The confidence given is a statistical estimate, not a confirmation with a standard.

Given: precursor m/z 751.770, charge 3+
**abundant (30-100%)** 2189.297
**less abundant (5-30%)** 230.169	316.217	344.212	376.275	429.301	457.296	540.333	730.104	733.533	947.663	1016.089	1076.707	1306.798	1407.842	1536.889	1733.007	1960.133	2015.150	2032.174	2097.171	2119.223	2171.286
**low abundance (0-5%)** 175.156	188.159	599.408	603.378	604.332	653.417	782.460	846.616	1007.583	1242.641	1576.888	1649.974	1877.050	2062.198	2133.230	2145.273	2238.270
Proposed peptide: [+229.1629]-NLM[+15.9949]IETTEETIK[+229.1629]K[+229.1629] (firm, 99%)
Mods: a TMT 6/10/11-plex tag on the N-terminus, oxidation on M3, a TMT 6/10/11-plex tag on K12 and a TMT 6/10/11-plex tag on K13
Elemental formula: C90[13C]12H176N19[15N]3O31S
Calculated monoisotopic mass: 2252.2906 Da
Cleavages seen: 12 of 12
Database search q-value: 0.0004
Source protein: RNA-binding protein 47 (Rbm47, Q91WT8)
Species: Mus musculus
Neutral mass: 2252.288 Da
Order not fixed by the main ion series: none
Fragment matches:
* 230.17 = cleaved tag
* 316.22 = a1
* 344.21 = b1
* 376.28 = y1
* 429.30 = a2
* 457.30 = b2
* 540.33 = b3-64
* 603.38 = y6^2+
* 604.33 = b3
* 653.42 = b4-64
* 733.53 = y2
* 782.46 = b5-64
* 846.62 = y3
* 947.66 = y4
* 1076.71 = y5
* 1242.64 = b9-64
* 1306.80 = y7
* 1407.84 = y8
* 1536.89 = y9
* 1649.97 = y10
* 1733.01 = y11-64

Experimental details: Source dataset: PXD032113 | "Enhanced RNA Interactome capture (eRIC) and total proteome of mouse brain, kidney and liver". The sample originates from Mus musculus. Recorded for this sample: strain: C57BL/6J; genotype: wild type. Proteins were subjected to digestion with trypsin. Spectra were acquired on Orbitrap Fusion Lumos.